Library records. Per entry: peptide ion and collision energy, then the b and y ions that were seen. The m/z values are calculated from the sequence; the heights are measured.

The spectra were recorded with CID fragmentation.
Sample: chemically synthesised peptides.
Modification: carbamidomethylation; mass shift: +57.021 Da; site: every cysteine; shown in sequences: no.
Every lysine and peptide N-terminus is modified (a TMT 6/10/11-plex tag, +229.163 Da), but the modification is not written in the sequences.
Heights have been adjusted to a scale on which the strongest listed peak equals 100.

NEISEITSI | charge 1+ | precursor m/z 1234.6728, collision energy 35
1. 473.256, 20 b2
2. 586.340, 24 b3
3. 673.372, 15 b4
4. 802.414, 95 b5
5. 915.498, 100 b6
6. 1016.546, 55 b7
7. 1103.578, 29 b8

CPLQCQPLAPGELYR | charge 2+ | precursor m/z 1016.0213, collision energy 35
1. 390.201, 33 b1
2. 451.266, 13 y3
3. 487.254, 5 b2
4. 572.311, 10 y10++
5. 600.338, 13 b3
6. 637.330, 5 y5
7. 716.356, 5 y12++
8. 728.396, 31 b4
9. 734.383, 100 y6
10. 772.898, 5 y13++
11. 805.420, 31 y7
12. 821.424, 10 y14++
13. 888.427, 26 b5
14. 918.504, 10 y8
15. 1113.538, 8 b7
16. 1143.616, 15 y10
17. 1226.622, 33 b8
18. 1297.659, 74 b9
19. 1303.646, 26 y11
20. 1431.705, 13 y12
21. 1544.789, 5 y13
22. 1580.776, 10 b12
23. 1641.842, 82 y14
24. 1856.924, 10 b14

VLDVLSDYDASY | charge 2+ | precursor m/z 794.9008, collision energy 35
1. 269.113, 22 y2
2. 329.239, 4 b1
3. 340.150, 4 y3
4. 442.323, 9 b2
5. 455.177, 9 y4
6. 557.350, 13 b3
7. 618.241, 9 y5
8. 656.418, 39 b4
9. 733.268, 9 y6
10. 769.502, 100 b5
11. 820.300, 26 y7
12. 856.534, 39 b6
13. 933.384, 17 y8
14. 971.561, 57 b7
15. 1134.624, 57 b8
16. 1249.651, 39 b9
17. 1320.688, 78 b10

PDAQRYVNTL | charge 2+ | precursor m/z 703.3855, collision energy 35
1. 233.150, 2 y2
2. 347.193, 1 y3
3. 399.227, 14 b5++
4. 442.250, 100 b2
5. 480.759, 14 b6++
6. 482.764, 2 y8++
7. 513.287, 9 b3
8. 530.293, 17 b7++
9. 540.278, 2 y9++
10. 587.314, 43 b8++
11. 609.324, 5 y5
12. 637.838, 76 b9++
13. 641.346, 16 b4
14. 765.425, 5 y6
15. 797.447, 5 b5
16. 893.484, 6 y7
17. 960.510, 3 b6
18. 964.521, 94 y8
19. 1059.578, 7 b7
20. 1079.548, 5 y9
21. 1173.621, 4 b8

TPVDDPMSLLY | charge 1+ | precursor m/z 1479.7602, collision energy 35
1. 527.339, 3 b3
2. 642.366, 39 b4
3. 723.375, 3 y6
4. 757.393, 100 b5
5. 854.446, 2 b6
6. 985.486, 8 b7
7. 1072.518, 10 b8
8. 1149.550, 12 y10
9. 1185.602, 29 b9
10. 1298.686, 67 b10

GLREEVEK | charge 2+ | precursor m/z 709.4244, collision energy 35
1. 287.192, 7 b1
2. 343.213, 1 b4++
3. 376.276, 100 y1
4. 400.276, 11 b2
5. 407.735, 5 b5++
6. 431.740, 2 y5++
7. 457.269, 3 b6++
8. 505.318, 34 y2
9. 509.790, 17 y6++
10. 521.790, 33 b7++
11. 556.377, 32 b3
12. 566.332, 8 y7++
13. 604.387, 85 y3
14. 685.419, 44 b4
15. 733.429, 31 y4
16. 814.462, 62 b5
17. 862.472, 46 y5
18. 913.530, 20 b6
19. 1018.573, 5 y6
20. 1042.573, 100 b7
21. 1131.657, 1 y7

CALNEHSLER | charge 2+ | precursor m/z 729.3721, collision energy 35
1. 390.201, 31 b1
2. 417.246, 3 y3
3. 461.238, 21 b2
4. 477.737, 24 b6++
5. 504.278, 17 y4
6. 521.253, 31 b7++
7. 574.322, 31 b3
8. 577.795, 7 b8++
9. 641.337, 100 y5
10. 642.316, 72 b9++
11. 688.365, 55 b4
12. 770.379, 14 y6
13. 817.408, 100 b5
14. 884.422, 34 y7
15. 954.466, 28 b6
16. 997.506, 24 y8
17. 1041.499, 10 b7
18. 1068.543, 48 y9
19. 1154.583, 3 b8
20. 1283.625, 41 b9

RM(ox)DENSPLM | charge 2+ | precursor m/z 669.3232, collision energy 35
1. 263.142, 5 y2
2. 360.195, 42 y3
3. 386.271, 8 b1
4. 389.192, 4 b4++
5. 446.213, 9 b5++
6. 447.227, 13 y4
7. 489.729, 26 b6++
8. 533.307, 3 b2
9. 538.256, 23 b7++
10. 561.270, 4 y5
11. 594.798, 76 b8++
12. 648.334, 100 b3
13. 690.313, 9 y6
14. 777.376, 7 b4
15. 891.419, 7 b5
16. 952.375, 2 y8
17. 978.451, 16 b6
18. 1075.504, 1 b7
19. 1188.588, 3 b8

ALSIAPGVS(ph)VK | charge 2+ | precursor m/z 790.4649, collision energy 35
1. 376.276, 3 y1
2. 475.344, 2 y2
3. 614.407, 3 b4
4. 685.445, 9 b5
5. 741.411, 100 y4
6. 782.497, 1 b6
7. 798.432, 3 y5
8. 895.485, 4 y6

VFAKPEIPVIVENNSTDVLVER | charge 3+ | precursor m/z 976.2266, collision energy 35
1. 304.162, 2 y2
2. 329.239, 8 b1
3. 403.230, 5 y3
4. 452.805, 25 b4++
5. 476.307, 8 b2
6. 501.331, 2 b5++
7. 516.314, 8 y4
8. 547.344, 8 b3
9. 565.852, 98 b6++
10. 615.382, 42 y5
11. 622.394, 80 b7++
12. 670.921, 25 b8++
13. 687.847, 1 y12++
14. 720.455, 97 b9++
15. 730.409, 7 y6
16. 744.389, 1 y13++
17. 776.997, 100 b10++
18. 826.531, 51 b11++
19. 831.457, 12 y7
20. 842.449, 17 y15++
21. 891.052, 43 b12++
22. 898.991, 2 y16++
23. 904.602, 25 b4
24. 918.489, 19 y8
25. 948.074, 13 b13++
26. 1005.095, 16 b14++
27. 1032.532, 16 y9
28. 1048.611, 6 b15++
29. 1099.135, 3 b16++
30. 1130.697, 16 b6
31. 1146.575, 32 y10
32. 1156.649, 37 b17++
33. 1190.668, 6 y19++
34. 1206.183, 12 b18++
35. 1226.186, 4 y20++
36. 1243.781, 33 b7
37. 1262.725, 8 b19++
38. 1275.618, 35 y11
39. 1299.721, 28 y21++
40. 1312.259, 6 b20++
41. 1340.834, 3 b8
42. 1374.686, 35 y12
43. 1376.781, 20 b21++
44. 1439.903, 4 b9
45. 1487.770, 16 y13
46. 1552.987, 4 b10
47. 1586.838, 3 y14
48. 1652.055, 3 b11
49. 1683.891, 36 y15
50. 1781.098, 2 b12
51. 1796.975, 8 y16

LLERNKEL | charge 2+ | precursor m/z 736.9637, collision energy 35
1. 343.254, 5 b1
2. 444.777, 13 y5++
3. 456.338, 4 b2
4. 509.298, 1 y6++
5. 565.840, 1 y7++
6. 585.381, 16 b3
7. 606.895, 19 b6++
8. 618.402, 5 y3
9. 671.416, 100 b7++
10. 732.445, 2 y4
11. 741.482, 1 b4
12. 855.525, 3 b5
13. 888.546, 14 y5
14. 1017.589, 3 y6
15. 1130.673, 7 y7

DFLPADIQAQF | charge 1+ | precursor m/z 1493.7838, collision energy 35
1. 492.266, 12 b2
2. 605.350, 35 b3
3. 606.325, 1 y5
4. 702.402, 3 b4
5. 773.440, 9 b5
6. 888.466, 100 b6
7. 889.441, 22 y8
8. 1001.551, 32 b7
9. 1002.525, 5 y9
10. 1129.609, 42 b8
11. 1149.594, 3 y10
12. 1200.646, 37 b9
13. 1328.705, 59 b10